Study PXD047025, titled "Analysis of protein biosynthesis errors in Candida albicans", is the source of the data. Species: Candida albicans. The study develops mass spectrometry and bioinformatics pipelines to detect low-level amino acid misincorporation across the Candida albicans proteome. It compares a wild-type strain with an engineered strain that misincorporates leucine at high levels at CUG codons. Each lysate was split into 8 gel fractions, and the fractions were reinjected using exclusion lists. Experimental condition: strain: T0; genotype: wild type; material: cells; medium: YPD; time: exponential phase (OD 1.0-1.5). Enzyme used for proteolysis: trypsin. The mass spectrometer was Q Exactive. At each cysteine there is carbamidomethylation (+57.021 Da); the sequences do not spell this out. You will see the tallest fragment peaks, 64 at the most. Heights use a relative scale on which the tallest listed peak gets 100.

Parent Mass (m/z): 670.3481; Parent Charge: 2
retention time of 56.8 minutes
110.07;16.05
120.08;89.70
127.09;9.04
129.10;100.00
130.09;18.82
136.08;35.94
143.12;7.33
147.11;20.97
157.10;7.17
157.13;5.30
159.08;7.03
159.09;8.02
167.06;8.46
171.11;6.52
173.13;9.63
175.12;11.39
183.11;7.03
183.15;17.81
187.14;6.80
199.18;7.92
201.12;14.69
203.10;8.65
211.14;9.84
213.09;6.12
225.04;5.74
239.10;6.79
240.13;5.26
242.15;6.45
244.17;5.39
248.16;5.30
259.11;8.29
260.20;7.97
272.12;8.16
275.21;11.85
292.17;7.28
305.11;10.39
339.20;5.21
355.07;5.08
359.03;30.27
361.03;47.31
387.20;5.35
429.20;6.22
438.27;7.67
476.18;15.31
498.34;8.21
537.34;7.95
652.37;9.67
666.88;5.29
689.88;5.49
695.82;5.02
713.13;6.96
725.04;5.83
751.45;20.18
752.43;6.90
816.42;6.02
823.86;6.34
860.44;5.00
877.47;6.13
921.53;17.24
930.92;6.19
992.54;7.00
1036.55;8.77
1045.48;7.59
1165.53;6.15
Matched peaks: y1 (147.11), y2 (275.21), y3 (438.27), y4 (537.34), y5 (652.37), y6 (751.45), y8 (921.53), b2 (305.11), b4 (476.18), y1-H2O (129.10), y1-NH3 (130.09), Imm-F (120.08), Imm-Y (136.08)
Assignment: [Formyl]-EFNGLVDVYKK [fairly high]
PTMs: formylation on the N-terminus | Molecular formula: C62H94N14O19 | Calculated mass: 1338.6820 Da | Share of listed intensity explained: 45% | Cleavages seen: 9 of 10 | Species: Candida albicans | Residues the ladder does not order: E1-F2